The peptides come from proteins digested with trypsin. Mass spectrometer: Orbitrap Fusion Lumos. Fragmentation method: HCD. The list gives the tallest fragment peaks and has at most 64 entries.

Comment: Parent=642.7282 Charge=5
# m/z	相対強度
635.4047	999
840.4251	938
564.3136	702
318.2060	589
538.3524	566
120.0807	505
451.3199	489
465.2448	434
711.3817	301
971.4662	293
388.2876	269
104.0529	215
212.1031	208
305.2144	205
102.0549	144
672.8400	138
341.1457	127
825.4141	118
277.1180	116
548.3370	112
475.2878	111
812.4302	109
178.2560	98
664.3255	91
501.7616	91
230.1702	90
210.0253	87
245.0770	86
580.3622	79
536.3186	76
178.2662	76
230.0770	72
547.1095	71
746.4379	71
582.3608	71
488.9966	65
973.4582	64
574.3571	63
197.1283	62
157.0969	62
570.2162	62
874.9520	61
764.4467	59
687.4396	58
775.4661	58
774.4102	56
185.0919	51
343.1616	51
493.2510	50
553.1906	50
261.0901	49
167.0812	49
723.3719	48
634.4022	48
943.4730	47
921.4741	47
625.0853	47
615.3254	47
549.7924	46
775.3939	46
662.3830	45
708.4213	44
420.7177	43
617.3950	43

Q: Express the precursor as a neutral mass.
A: It comes to 3208.605 Da, via (m/z − 1.00728) × 5.

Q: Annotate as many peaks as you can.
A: [(451.3199, "y1 +K[+304.2071]"), (538.3524, "y2 +S"), (635.4047, "y3 +P"), (318.2060, "y3++"), (764.4467, "y4 +E"), (465.2448, "b1 +[+304.2071]-C[+57.0215]"), (564.3136, "b2 +V"), (711.3817, "b3 +F"), (840.4251, "b4 +E"), (971.4662, "b5 +M"), (617.3950, "y3-H2O"), (746.4379, "y4-H2O"), (536.3186, "a2"), (812.4302, "a4"), (943.4730, "a5"), (157.0969, "int(PS-CO)"), (167.0812, "int(PS-H2O)"), (185.0919, "int(PS)"), (212.1031, "int(PN)"), (230.0770, "int(ND)"), (261.0901, "int(EM)"), (277.1180, "int(FE)"), (341.1457, "int(PNE)"), (343.1616, "int(LND)"), (548.3370, "int(DK[+304.2071])"), (570.2162, "int(PNEND)"), (662.3830, "int(NDK[+304.2071])"), (775.4661, "int(NDK[+304.2071]L)"), (102.0549, "immonium E"), (104.0529, "immonium M"), (120.0807, "immonium F"), (305.2144, "intact tag")]

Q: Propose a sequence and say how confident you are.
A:
1. [+304.2071]-C[+57.0215]VFEMPNENDK[+304.2071]LNDMEPSK[+304.2071] (very high, 99%)